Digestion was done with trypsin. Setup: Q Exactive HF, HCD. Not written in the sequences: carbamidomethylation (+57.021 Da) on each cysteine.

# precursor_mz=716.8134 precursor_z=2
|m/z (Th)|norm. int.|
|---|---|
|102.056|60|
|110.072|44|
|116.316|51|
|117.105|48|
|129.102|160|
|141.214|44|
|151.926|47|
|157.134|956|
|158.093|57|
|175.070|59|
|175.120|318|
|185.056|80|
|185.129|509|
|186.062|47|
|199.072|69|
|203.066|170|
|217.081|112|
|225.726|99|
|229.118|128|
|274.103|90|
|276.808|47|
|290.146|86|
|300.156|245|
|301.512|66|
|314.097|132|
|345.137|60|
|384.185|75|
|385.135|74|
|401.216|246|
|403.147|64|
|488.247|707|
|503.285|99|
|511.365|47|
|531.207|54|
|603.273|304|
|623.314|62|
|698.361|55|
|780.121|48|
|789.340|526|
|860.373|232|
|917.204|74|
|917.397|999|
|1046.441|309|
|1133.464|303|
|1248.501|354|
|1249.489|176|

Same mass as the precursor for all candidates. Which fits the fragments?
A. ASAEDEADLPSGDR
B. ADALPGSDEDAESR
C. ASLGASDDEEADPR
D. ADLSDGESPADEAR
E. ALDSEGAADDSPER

E, i.e. ALDSEGAADDSPER.

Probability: 0.99
Ions assigned: E immonium at 102.06, a2 at 157.13, y1-NH3 at 158.09, DS-CO internal at 175.07, y1 at 175.12, DS-H2O internal at 185.06, b2 at 185.13, SE-H2O internal at 199.07, DS internal at 203.07, SE internal at 217.08, LD internal at 229.12, SEG internal at 274.10, b3 at 300.16, y3-NH3 at 384.19, y3 at 401.22, y4 at 488.25, y5 at 603.27, y7 at 789.34, y8 at 860.37, y9 at 917.40, y10 at 1046.44, y11 at 1133.46, y12 at 1248.50